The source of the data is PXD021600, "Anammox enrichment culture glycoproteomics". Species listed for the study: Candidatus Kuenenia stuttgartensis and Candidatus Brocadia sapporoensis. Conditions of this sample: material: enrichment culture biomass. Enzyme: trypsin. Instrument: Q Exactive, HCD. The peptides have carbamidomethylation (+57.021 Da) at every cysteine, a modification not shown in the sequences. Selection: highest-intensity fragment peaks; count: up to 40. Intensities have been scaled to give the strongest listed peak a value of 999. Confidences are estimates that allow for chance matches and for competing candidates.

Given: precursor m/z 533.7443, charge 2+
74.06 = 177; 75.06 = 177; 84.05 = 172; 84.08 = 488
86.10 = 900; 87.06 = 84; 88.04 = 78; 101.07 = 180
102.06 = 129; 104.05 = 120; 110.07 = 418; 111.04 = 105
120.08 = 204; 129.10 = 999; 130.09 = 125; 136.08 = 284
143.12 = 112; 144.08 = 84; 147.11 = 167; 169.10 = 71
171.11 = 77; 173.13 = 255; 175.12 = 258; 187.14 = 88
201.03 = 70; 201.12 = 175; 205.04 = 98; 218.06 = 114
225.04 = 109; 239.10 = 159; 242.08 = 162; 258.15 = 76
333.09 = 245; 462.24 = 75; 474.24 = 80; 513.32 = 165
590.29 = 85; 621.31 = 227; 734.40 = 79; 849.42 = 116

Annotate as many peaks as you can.
175.12 -> y(1) | 474.24 -> y(4) | 621.31 -> y(5) | 734.40 -> y(6) | 849.42 -> y(7) | 218.06 -> b(2) | 333.09 -> b(3) | 86.10 -> immonium L/I | 87.06 -> immonium N | 88.04 -> immonium D | 120.08 -> immonium F

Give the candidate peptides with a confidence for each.
* GCDIFNANR - 0.99

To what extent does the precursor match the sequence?
+7.4 ppm, based on a calculated m/z of 533.7404.

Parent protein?
DevR family CRISPR-associated autoregulator (KSMBR1_0479, Q1Q4B5, Kuenenia stuttgartiensis), residues 76 to 84.

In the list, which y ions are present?
y1, y4, y5, y6 and y7.

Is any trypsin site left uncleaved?
Missed sites: 0.